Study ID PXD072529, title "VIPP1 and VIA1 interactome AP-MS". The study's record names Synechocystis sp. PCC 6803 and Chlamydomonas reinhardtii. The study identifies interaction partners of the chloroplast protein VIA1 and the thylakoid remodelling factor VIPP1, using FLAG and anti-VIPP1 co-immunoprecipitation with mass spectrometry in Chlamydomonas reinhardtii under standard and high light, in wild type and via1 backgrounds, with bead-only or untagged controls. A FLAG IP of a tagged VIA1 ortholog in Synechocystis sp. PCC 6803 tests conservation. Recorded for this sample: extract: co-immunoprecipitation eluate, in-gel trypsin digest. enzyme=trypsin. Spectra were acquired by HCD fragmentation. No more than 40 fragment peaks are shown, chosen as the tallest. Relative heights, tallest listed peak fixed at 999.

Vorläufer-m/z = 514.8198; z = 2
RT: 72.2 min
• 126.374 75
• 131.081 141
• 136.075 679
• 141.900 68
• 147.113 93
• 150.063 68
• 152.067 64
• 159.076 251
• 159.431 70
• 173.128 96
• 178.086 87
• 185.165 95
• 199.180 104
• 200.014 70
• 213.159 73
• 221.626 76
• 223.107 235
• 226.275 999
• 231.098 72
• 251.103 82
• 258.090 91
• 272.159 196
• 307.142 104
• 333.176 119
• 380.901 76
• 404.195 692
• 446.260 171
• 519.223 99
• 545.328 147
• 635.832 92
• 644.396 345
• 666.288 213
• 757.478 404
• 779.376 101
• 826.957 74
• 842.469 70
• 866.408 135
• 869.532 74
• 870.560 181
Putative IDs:
1. SAILVVIGEK (99%)
Mods: none
Elemental formula: C47H85N11O14
Calculated monoisotopic mass: 1027.6277 Da
Intensity explained: 30%
From protein: Translation initiation factor eIF2B subunit gamma (CHLRE_03g207825v5, A0A2K3DZS7)
Observed mass: 1027.625 Da
Assignments:
• 126.374 75 "?"
• 131.081 141 "a2"
• 136.075 679 "?"
• 141.900 68 "?"
• 147.113 93 "y1"
• 150.063 68 "?"
• 152.067 64 "?"
• 159.076 251 "b2"
• 159.431 70 "?"
• 173.128 96 "?"
• 178.086 87 "?"
• 185.165 95 "?"
• 199.180 104 "?"
• 200.014 70 "?"
• 213.159 73 "?"
• 221.626 76 "?"
• 223.107 235 "?"
• 226.275 999 "?"
• 231.098 72 "?"
• 251.103 82 "?"
• 258.090 91 "?"
• 272.159 196 "b3"
• 307.142 104 "?"
• 333.176 119 "y3"
• 380.901 76 "?"
• 404.195 692 "?"
• 446.260 171 "y4"
• 519.223 99 "?"
• 545.328 147 "y5"
• 635.832 92 "?"
• 644.396 345 "y6"
• 666.288 213 "?"
• 757.478 404 "y7"
• 779.376 101 "?"
• 826.957 74 "?"
• 842.469 70 "?"
• 866.408 135 "?"
• 869.532 74 "?"
• 870.560 181 "y8"